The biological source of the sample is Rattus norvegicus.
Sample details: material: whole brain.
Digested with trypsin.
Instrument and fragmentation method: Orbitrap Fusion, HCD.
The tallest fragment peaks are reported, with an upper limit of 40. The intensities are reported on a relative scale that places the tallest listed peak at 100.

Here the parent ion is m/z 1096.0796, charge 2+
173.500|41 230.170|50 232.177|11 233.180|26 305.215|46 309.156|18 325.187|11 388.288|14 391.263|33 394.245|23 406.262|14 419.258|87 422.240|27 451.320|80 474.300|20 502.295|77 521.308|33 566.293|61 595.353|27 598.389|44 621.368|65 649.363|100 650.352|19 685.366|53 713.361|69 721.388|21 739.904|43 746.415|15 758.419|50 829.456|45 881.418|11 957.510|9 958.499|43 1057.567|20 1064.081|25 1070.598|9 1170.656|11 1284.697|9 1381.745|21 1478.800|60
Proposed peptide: [TMTpro]-NM[Oxidation]FPPNLVEAC[Carbamidomethyl]FK[TMTpro]
Probability correct: 0.99
Not ruled out: none
Calculated mass: 2190.1463 Da; Mass error: -0.7 ppm; Share of listed intensity explained: 78%; Observed mass: 2190.145 Da
Fragment annotation: 305.215 is intact tag, 309.156 is internal PPN, 325.187 is internal PNL, 391.263 is a1, 419.258 is b1, 422.240 is internal PPNL, 451.320 is y1, 502.295 is b2-CH4SO, 521.308 is internal PPNLV, 566.293 is b2, 598.389 is y2, 649.363 is b3-CH4SO, 650.352 is internal PPNLVE, 685.366 is a3, 713.361 is b3, 739.904 is y10 2+, 746.415 is b4-CH4SO, 758.419 is y3, 829.456 is y4, 957.510 is b6-CH4SO, 958.499 is y5, 1057.567 is y6, 1064.081 is parent-CH4SO 2+, 1070.598 is b7-CH4SO, 1170.656 is y7, 1284.697 is y8, 1381.745 is y9, 1478.800 is y10